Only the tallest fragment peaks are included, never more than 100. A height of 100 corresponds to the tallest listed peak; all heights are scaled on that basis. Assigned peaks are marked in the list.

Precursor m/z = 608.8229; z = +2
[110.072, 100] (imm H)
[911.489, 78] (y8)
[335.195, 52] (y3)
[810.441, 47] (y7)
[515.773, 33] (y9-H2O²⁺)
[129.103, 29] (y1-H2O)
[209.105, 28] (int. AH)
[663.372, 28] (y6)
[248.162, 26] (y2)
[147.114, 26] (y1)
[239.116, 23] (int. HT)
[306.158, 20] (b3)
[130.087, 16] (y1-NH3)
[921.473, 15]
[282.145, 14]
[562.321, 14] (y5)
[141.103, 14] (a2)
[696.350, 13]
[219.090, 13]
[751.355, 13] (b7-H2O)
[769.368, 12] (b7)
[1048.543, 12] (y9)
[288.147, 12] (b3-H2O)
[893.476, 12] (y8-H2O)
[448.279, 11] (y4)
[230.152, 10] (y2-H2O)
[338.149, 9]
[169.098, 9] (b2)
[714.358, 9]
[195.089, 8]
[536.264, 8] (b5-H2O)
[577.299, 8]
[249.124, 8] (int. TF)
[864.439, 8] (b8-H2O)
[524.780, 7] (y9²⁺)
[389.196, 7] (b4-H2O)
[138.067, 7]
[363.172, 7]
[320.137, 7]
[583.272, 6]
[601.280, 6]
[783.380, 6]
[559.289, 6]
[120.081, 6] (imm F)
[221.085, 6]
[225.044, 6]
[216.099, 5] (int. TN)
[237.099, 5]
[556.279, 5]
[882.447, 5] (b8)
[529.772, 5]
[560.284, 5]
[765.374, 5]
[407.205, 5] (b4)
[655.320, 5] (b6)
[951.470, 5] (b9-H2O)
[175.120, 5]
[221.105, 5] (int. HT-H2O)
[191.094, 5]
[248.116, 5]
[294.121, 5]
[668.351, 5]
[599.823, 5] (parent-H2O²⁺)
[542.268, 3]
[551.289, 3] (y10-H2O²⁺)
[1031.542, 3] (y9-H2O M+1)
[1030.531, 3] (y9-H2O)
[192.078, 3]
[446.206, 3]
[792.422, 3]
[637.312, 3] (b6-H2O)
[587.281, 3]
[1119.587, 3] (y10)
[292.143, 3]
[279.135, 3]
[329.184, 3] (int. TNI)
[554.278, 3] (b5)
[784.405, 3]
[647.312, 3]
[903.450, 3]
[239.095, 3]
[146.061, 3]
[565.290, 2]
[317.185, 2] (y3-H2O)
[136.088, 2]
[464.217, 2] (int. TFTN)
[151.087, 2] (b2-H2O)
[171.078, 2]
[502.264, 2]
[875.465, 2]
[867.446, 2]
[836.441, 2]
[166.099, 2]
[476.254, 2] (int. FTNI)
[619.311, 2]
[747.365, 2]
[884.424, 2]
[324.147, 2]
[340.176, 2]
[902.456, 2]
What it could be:
* PAHTFTNISTK (99%)
Formula: C54H85N15O17
Matched intensity: 74%
Precursor neutral mass: 1215.631 Da
Order not fixed by the main ion series: none

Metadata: The sample derives from Homo sapiens. Tandem mass spectra were obtained by HCD.